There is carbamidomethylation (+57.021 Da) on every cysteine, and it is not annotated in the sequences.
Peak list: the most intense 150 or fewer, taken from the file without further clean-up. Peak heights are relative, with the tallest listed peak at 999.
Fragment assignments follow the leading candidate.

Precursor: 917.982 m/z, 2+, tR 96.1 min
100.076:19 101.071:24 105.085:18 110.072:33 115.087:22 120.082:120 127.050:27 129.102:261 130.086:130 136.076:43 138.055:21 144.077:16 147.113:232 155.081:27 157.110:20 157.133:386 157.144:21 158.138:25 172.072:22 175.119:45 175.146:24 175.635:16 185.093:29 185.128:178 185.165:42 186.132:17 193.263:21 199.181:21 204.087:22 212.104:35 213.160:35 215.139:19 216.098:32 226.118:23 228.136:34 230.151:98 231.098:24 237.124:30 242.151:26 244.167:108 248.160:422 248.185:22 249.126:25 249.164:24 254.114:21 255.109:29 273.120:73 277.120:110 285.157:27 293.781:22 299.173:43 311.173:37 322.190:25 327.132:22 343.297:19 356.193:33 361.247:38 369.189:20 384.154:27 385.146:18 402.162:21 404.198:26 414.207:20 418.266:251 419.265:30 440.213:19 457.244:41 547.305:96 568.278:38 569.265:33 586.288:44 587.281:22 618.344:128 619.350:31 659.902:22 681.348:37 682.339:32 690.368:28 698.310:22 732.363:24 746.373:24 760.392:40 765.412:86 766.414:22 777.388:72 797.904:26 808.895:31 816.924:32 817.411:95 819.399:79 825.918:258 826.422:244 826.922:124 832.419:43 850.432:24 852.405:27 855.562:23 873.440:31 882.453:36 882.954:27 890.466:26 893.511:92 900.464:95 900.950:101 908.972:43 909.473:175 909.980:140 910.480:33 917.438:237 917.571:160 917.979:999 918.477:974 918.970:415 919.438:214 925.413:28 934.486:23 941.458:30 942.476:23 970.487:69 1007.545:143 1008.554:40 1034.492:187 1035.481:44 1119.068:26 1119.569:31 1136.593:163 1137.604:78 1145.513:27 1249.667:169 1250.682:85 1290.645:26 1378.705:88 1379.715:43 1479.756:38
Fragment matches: p(2+) (917.979), p(2+) isotope (918.477), y(2) (248.160), a(2) (157.133), y(1)-H2O (129.102), y(15)(2+) (825.918), y(4) (418.266), y(15)(2+) isotope (826.422), y(1) (147.113), b(2) (185.128), p-NH3(2+) (909.473), y(11) (1249.667), y(10) (1136.593), y(9) (1007.545), p-NH3(2+) isotope (909.980), y(1)-NH3 (130.086), y(6) (618.344), y(15)(2+) 2nd isotope (826.922), imm. F (120.082), y(2)-H2O (230.151), y(5) (547.305), y(15)-NH3(2+) (817.411), y(8) (893.511), y(12) (1378.705), y(7) (765.412), y(10) isotope (1137.604), internal GNT (273.120), b(6) (586.288), y(12) isotope (1379.715), p-H2O(2+) (908.972), b(5) (457.244), y(9) isotope (1008.554), y(13) (1479.756), b(6)-H2O (568.278), y(3) (361.247), b(7)-H2O (681.348), y(16)(2+) (882.453), b(6)-NH3 (569.265), b(4) (356.193), p-NH3(2+) 2nd isotope (910.480), y(15)-H2O(2+) (816.924), b(7)-NH3 (682.339), internal NT (216.098), y(6) isotope (619.350), y(16)-H2O(2+) (873.440), internal GNT-H2O (255.109), b(9)-NH3 (925.413), internal IGN (285.157), y(16)(2+) isotope (882.954), b(3) (242.151), a(2) isotope (158.138), internal TE (231.098), y(2) isotope (249.164), internal GN (172.072), y(7) isotope (766.414), internal GNTE (402.162), b(5)-NH3 (440.213), internal IT (215.139), b(2) isotope (186.132), internal GN-CO (144.077)
Proposed peptide: AIGNTELENKFAEGITK
Confidence in the match: firm, 99%
Explained intensity: 67%
Bond coverage: 16 of 16
Observed mass: 1833.949 Da
Residues the ladder does not order: none

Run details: Organism of origin: Homo sapiens. Recorded for this sample: strain: primary erythroid progenitor (CFU-E) cells; material: whole cell lysate; clinical group: healthy donor; treatment: unstimulated, growth factor deprived; method: label-free LC-MS/MS, Q Exactive. Digestion protease: trypsin. Fragmentation technique: HCD.